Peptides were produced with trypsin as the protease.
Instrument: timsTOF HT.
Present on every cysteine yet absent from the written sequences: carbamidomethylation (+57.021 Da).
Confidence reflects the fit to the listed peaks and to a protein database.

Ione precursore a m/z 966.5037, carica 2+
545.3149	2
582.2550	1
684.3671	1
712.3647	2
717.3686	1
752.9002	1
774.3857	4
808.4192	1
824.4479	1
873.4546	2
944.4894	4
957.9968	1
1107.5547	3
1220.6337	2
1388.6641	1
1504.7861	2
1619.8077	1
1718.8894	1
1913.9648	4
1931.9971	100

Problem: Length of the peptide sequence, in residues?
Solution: The peptide has 19 residues.

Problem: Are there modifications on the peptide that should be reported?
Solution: No modifications to list.

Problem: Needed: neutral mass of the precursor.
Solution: (m/z − 1.00728) × 2 = 1930.993 Da.

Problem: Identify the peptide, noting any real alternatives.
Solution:
  VNVDNGILYAVGGDKNGAR (0.99)

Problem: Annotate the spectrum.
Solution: {"y5": 545.3149, "y7": 717.3686, "y8": 774.3857, "y9": 873.4546, "y10": 944.4894, "y11": 1107.5547, "y12": 1220.6337, "y15": 1504.7861, "y15^2": 752.9002, "y16": 1619.8077, "y17": 1718.8894, "b7": 712.3647, "b6-NH3": 582.2550, "b8-NH3": 808.4192, "a7": 684.3671, "precursor-NH3^2": 957.9968, "precursor": 1931.9971}

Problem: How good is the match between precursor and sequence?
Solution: The m/z should be 966.5003 in theory, so the error is +3.5 ppm.

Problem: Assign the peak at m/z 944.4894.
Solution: At m/z 944.4894: y10, corresponding to the last 10 residues (AVGGDKNGAR), charge 1+.